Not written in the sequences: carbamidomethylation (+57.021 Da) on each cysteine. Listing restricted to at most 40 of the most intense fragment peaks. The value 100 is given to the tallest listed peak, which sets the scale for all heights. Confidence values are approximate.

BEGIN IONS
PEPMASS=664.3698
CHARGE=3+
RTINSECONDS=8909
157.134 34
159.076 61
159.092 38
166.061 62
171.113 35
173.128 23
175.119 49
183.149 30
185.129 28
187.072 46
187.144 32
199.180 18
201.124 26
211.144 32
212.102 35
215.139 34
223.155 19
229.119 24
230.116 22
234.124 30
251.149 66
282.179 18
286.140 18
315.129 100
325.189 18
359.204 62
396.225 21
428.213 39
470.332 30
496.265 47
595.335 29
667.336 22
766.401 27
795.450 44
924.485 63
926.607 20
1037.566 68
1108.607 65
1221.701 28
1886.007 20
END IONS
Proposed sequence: DAQLLGTALALESLVHPSR
Posterior probability: 99%
Elemental formula: C87H147N25O28; Explained intensity: 61%; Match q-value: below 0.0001; From protein: Amidase (Rmet_1873, Q1LM74); Organism: Cupriavidus metallidurans
Assignments:
  315.129 b3
  1037.566 y9
  1108.607 y10
  924.485 y8
  359.204 y3
  159.076 a2
  175.119 y1
  496.265 y4
  187.072 b2
  795.450 y7
  428.213 b4
  212.102 int. GTA-18
  171.113 int. LG
  157.134 int. AL-28
  595.335 y5
  1221.701 y11
  185.129 int. AL
  201.124 int. SL
  173.128 int. SL-28
  230.116 int. GTA

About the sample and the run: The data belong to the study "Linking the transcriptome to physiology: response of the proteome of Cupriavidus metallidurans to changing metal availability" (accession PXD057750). Sample origin: Cupriavidus metallidurans CH34. Recorded for this sample: medium: Tris-buffered mineral salt medium with sodium gluconate. Cleavage enzyme: trypsin. Measured on Orbitrap Exploris 480 (HCD).